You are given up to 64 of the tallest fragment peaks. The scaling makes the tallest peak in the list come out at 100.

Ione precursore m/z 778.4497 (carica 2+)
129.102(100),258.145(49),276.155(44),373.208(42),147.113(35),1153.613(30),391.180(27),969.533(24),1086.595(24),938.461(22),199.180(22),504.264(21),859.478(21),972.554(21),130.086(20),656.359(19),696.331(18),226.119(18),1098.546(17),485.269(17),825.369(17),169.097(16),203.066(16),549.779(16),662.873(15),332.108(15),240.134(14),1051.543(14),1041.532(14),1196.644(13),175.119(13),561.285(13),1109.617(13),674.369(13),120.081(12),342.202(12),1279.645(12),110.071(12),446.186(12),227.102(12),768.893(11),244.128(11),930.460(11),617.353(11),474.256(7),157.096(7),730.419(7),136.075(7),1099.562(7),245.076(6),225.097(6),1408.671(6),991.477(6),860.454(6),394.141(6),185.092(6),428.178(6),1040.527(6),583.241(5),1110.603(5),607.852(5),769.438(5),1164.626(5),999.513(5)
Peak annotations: y1-H2O (129.102); y1-NH3 (130.086); y1 (147.113); a2 (199.180); y2-H2O (258.145); y2 (276.155); b3 (342.202); y3 (373.208); y4 (474.256); y5 (561.285); y11++ (607.852); b6 (656.359); y6 (674.369); b7 (769.438); y10 (1086.595)
Ranking:
1. LLDKGEIIISTPEK (99%)
Precursor mass error: -1.3 ppm
Share of listed intensity explained: 40%
Backbone bonds with an ion: 10 of 13
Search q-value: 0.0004
Residues the ladder does not order: L1-D3, G5-E6

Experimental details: Digestion enzyme: trypsin. MS/MS acquired on Q Exactive.